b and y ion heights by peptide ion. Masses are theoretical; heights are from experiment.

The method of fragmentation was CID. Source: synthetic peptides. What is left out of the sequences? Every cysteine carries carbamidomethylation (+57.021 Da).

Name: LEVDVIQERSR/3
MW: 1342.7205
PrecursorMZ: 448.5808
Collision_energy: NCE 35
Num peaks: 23
175.119 1 y1
209.630 1 y3^2
243.134 14 b2
262.151 1 y2
274.151 1 y4^2
338.180 1 y5^2
342.202 2 b3
394.722 2 y6^2
418.252 1 y3
444.257 2 y7^2
457.229 1 b4
501.770 16 y8^2
541.796 1 b9^2
547.295 1 y4
551.304 100 y9^2
556.298 1 b5
585.312 1 b10^2
615.826 12 y10^2
669.382 1 b6
675.353 1 y5
797.440 1 b7
926.483 1 b8
1101.601 1 y9

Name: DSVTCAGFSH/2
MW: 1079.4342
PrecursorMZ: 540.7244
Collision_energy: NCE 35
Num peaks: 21
156.077 2 y1
203.066 4 b2
243.109 6 y2
302.135 8 b3
339.637 2 y6^2
390.161 28 y7^2
390.177 28 y3
403.182 18 b4
439.695 27 y8^2
447.199 33 y4
483.211 6 y9^2
518.236 31 y5
563.213 6 b5
634.250 12 b6
678.266 45 y6
691.272 12 b7
779.314 100 y7
838.340 6 b8
878.383 12 y8
925.372 2 b9
965.415 1 y9

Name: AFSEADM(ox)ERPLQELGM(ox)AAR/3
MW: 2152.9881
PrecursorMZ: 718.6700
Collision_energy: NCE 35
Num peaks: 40
219.113 4 b2
232.618 1 y4^2
246.156 1 y2
261.129 2 y5^2
306.145 3 b3
317.193 2 y3
317.671 2 y6^2
382.192 1 y7^2
435.187 2 b4
446.221 2 y8^2
464.229 3 y4
506.225 4 b5
521.250 30 y5
527.219 8 b9^2
551.290 14 y10^2
621.251 3 b6
629.340 6 y11^2
634.334 13 y6
693.862 17 y12^2
696.317 9 b12^2
760.838 15 b13^2
763.377 9 y7
767.379 8 y13^2
768.287 5 b7
817.380 25 b14^2
824.893 39 y14^2
845.891 3 b15^2
860.411 41 y15^2
891.435 5 y8
897.329 5 b8
919.408 3 b16^2
924.933 21 y16^2
954.927 5 b17^2
968.449 100 y17^2
990.445 5 b18^2
1053.431 10 b9
1101.572 5 y10
1150.483 1 b10
1257.673 1 y11
1263.567 2 b11

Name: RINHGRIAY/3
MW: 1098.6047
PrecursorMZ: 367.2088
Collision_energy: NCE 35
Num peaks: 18
182.081 27 y1
253.118 11 y2
261.151 22 b4^2
270.192 2 b2
289.662 9 b5^2
358.696 38 y6^2
366.202 1 y3
384.235 24 b3
415.717 8 y7^2
424.254 9 b7^2
459.773 100 b8^2
472.259 1 y8^2
521.294 6 b4
522.303 6 y4
578.316 2 b5
579.325 38 y5
716.384 1 y6
734.417 1 b6

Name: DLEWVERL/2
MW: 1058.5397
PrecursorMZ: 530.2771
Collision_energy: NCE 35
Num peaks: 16
229.118 28 b2
258.661 1 y4^2
288.203 16 y2
351.700 1 y5^2
358.161 29 b3
416.222 11 y6^2
417.246 47 y3
464.730 100 b7^2
472.764 1 y7^2
516.314 53 y4
544.240 20 b4
643.309 25 b5
702.393 74 y5
772.351 9 b6
831.436 37 y6
928.452 23 b7

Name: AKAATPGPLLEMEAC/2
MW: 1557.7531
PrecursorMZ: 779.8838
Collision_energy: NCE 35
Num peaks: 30
250.086 9 y2
271.176 3 b3
299.171 5 b7^2
342.214 10 b4
379.128 2 y3
404.240 1 b9^2
443.261 40 b5
510.169 7 y4
525.303 1 b11^2
540.314 2 b6
590.823 2 b12^2
597.336 8 b7
639.211 15 y5
690.863 19 b14^2
694.388 3 b8
744.365 7 y14^2
752.295 23 y6
807.472 8 b9
865.379 1 y7
920.556 27 b10
962.432 7 y8
1019.454 3 y9
1049.599 19 b11
1116.506 100 y10
1180.639 11 b12
1217.554 27 y11
1288.591 1 y12
1309.682 19 b13
1359.628 4 y13
1380.719 19 b14

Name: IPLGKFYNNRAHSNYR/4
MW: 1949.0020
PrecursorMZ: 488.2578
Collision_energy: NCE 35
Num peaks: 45
175.119 8 y1
211.144 62 b2
226.110 1 y5^3
226.616 1 y3^2
249.789 1 y6^3
255.176 1 b5^2
270.132 9 y4^2
301.823 1 y7^3
324.228 12 b3
328.710 5 b6^2
338.182 8 y2
338.662 8 y5^2
339.837 6 y8^3
374.180 2 y6^2
381.250 4 b4
410.242 6 b7^2
425.572 3 b11^3
432.206 14 y10^3
452.225 15 y3
452.231 15 y7^2
467.263 13 b8^2
471.258 28 b12^3
481.229 4 y11^3
500.269 12 b13^3
509.252 27 y8^2
509.345 27 b5
523.927 8 y12^3
524.285 21 b9^2
538.283 11 b14^3
539.257 26 y4
566.274 48 y9^2
602.335 9 b10^2
637.854 3 b11^2
647.805 26 y10^2
656.413 3 b6
676.316 5 y5
706.383 25 b12^2
721.340 100 y11^2
747.353 2 y6
785.387 7 y12^2
806.921 1 b14^2
813.898 90 y13^2
819.476 2 b7
870.440 8 y14^2
933.519 1 b8

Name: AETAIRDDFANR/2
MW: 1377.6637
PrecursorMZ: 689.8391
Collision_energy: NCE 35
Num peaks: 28
201.087 1 b2
289.162 2 y2
302.135 2 b3
360.199 2 y3
369.164 1 y6^2
373.172 2 b4
379.196 1 b7^2
447.215 1 y7^2
486.256 2 b5
503.757 2 y8^2
507.267 96 y4
510.243 1 b9^2
539.275 4 y9^2
589.799 99 y10^2
602.783 1 b11^2
622.294 30 y5
642.357 8 b6
654.321 4 y11^2
737.321 13 y6
757.384 30 b7
872.411 100 b8
893.422 2 y7
1006.506 1 y8
1019.479 6 b9
1077.544 1 y9
1090.516 7 b10
1178.591 1 y10
1204.559 14 b11

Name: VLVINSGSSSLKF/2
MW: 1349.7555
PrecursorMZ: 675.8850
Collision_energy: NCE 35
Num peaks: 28
213.160 21 b2
294.181 27 y2
312.228 32 b3
363.195 1 y7^2
407.265 5 y3
425.312 15 b4
463.733 2 y9^2
494.297 13 y4
520.275 6 y10^2
539.355 12 b5
569.809 30 y11^2
581.329 11 y5
593.346 29 b12^2
626.351 14 y12^2
626.387 14 b6
668.361 4 y6
683.409 1 b7
725.383 17 y7
770.441 5 b8
812.415 35 y8
857.473 7 b9
926.458 71 y9
944.505 7 b10
1039.542 100 y10
1057.589 79 b11
1138.610 56 y11
1185.684 8 b12
1251.694 1 y12

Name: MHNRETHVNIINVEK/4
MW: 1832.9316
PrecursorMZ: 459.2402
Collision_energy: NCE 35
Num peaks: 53
147.113 4 y1
180.422 1 b4^3
188.116 1 y3^2
192.078 1 b3^2
223.436 1 b5^3
245.137 1 y4^2
257.118 1 b6^3
269.107 6 b2
270.129 1 b4^2
276.155 4 y2
301.679 3 y5^2
302.805 1 b7^3
334.650 2 b5^2
335.828 3 b8^3
355.873 1 y9^3
358.221 4 y6^2
373.842 34 b9^3
375.224 12 y3
383.150 1 b3
385.174 1 b6^2
389.556 2 y10^3
411.537 12 b10^3
415.243 4 y7^2
432.570 2 y11^3
449.231 3 b11^3
453.704 18 b7^2
464.777 1 y8^2
484.604 2 y12^3
487.246 6 b12^3
489.267 60 y4
503.238 10 b8^2
520.268 3 b13^3
522.618 22 y13^3
533.306 2 y9^2
539.251 2 b4
560.259 64 b9^2
563.283 5 b14^3
568.304 66 y14^3
583.830 4 y10^2
602.351 33 y5
616.801 100 b10^2
648.351 1 y11^2
668.293 1 b5
673.343 6 b11^2
715.435 10 y6
726.402 1 y12^2
769.341 1 b6
779.899 7 b13^2
829.478 5 y7
844.420 1 b14^2
906.400 1 b7
928.546 1 y8
1005.468 1 b8

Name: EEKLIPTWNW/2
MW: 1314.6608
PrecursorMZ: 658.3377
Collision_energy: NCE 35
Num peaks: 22
205.097 1 y1
259.092 1 b2
307.181 1 b5^2
319.140 3 y2
387.187 1 b3
406.232 1 b7^2
499.271 2 b8^2
500.271 4 b4
505.219 2 y3
529.295 1 y8^2
556.293 2 b9^2
606.267 1 y4
613.356 51 b5
703.320 100 y5
710.408 1 b6
811.456 1 b7
816.404 4 y6
929.488 1 y7
997.535 3 b8
1057.583 1 y8
1111.578 3 b9
1186.625 1 y9

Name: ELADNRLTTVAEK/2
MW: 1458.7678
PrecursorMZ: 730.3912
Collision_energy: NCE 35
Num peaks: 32
243.134 6 b2
276.155 15 y2
314.171 5 b3
347.193 28 y3
350.175 3 b6^2
381.224 2 y7^2
406.717 2 b7^2
429.198 7 b4
446.261 33 y4
457.241 13 b8^2
459.274 9 y8^2
507.764 9 b9^2
516.296 85 y9^2
543.241 22 b5
547.309 17 y5
573.809 13 y10^2
592.817 17 b11^2
609.328 24 y11^2
657.338 51 b12^2
665.870 100 y12^2
761.440 19 y7
812.426 12 b7
913.474 12 b8
917.541 21 y8
1014.521 6 b9
1031.584 28 y9
1113.590 39 b10
1146.611 12 y10
1184.627 58 b11
1217.648 8 y11
1313.670 38 b12
1330.733 4 y12

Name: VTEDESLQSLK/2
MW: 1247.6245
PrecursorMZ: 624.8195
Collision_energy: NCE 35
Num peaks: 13
201.123 33 b2
260.197 11 y2
330.166 7 b3
338.205 1 y6^2
347.229 93 y3
402.727 2 y7^2
445.193 31 b4
460.240 1 y8^2
475.287 69 y4
524.761 35 y9^2
574.235 27 b5
575.285 100 y10^2
588.372 43 y5